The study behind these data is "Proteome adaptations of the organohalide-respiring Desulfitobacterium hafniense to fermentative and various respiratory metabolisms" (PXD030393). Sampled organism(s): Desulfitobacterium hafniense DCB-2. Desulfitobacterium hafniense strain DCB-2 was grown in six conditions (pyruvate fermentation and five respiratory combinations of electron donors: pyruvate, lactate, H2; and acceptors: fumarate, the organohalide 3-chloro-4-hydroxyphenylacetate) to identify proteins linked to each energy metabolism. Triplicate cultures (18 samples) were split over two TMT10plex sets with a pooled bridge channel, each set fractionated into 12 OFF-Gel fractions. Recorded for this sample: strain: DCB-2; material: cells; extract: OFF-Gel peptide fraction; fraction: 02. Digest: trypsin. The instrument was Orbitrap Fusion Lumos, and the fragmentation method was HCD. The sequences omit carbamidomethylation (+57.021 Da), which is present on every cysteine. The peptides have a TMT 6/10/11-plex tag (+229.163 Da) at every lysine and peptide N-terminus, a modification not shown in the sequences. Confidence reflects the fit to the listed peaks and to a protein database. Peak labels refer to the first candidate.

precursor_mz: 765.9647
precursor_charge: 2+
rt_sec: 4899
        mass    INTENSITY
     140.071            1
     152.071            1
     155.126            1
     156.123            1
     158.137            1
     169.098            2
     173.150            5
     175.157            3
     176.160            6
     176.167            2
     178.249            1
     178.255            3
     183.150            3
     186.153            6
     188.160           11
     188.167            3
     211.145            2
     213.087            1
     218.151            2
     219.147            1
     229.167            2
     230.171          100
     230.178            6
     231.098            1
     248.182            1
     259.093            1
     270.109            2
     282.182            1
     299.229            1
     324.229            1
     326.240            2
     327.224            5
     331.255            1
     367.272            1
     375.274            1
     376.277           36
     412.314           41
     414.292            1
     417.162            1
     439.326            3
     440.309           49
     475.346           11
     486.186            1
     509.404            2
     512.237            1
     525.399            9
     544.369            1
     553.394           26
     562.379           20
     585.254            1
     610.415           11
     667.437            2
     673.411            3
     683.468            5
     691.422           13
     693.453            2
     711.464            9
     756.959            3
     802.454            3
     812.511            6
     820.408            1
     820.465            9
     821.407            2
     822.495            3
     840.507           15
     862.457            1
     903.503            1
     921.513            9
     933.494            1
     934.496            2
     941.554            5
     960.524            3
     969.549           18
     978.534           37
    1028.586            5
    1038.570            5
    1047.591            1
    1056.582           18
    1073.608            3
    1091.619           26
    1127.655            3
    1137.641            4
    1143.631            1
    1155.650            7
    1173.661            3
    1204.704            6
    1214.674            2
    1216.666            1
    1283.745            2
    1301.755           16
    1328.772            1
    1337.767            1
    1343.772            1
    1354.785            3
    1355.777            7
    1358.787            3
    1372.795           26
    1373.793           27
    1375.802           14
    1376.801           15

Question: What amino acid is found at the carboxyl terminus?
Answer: K (lysine).

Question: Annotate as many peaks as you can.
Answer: internal-TE-H2O = 213.087, cleaved tag = 230.171, internal-TE = 231.098, internal-EE = 259.093, a1 = 299.229, b1 = 327.224, y1 = 376.277, a2 = 412.314, internal-GTEE = 417.162, b2 = 440.309, y2 = 475.346, a3 = 525.399, y3-H2O = 544.369, b3 = 553.394, y3 = 562.379, b4 = 610.415, y4-H2O = 673.411, a5 = 683.468, y4 = 691.422, b5-H2O = 693.453, b5 = 711.464, precursor-H2O++ = 756.959, y5-H2O = 802.454, a6 = 812.511, y5 = 820.465, b6-H2O = 822.495, b6 = 840.507, y6-H2O = 903.503, y6 = 921.513, a7 = 941.554, y7-H2O = 960.524, b7 = 969.549, y7 = 978.534, a8 = 1028.586, b8-H2O = 1038.570, b8 = 1056.582, y8-H2O = 1073.608, y8 = 1091.619, a9 = 1127.655, b9-H2O = 1137.641, b9 = 1155.650, y9 = 1204.704

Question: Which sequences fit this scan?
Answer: PILGTEESVK
Est. probability: 99%

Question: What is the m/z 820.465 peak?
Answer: The ion y5 accounts for m/z 820.465: the last 5 residues (EESVK), charge 1+.

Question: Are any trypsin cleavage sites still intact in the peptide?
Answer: No site was missed.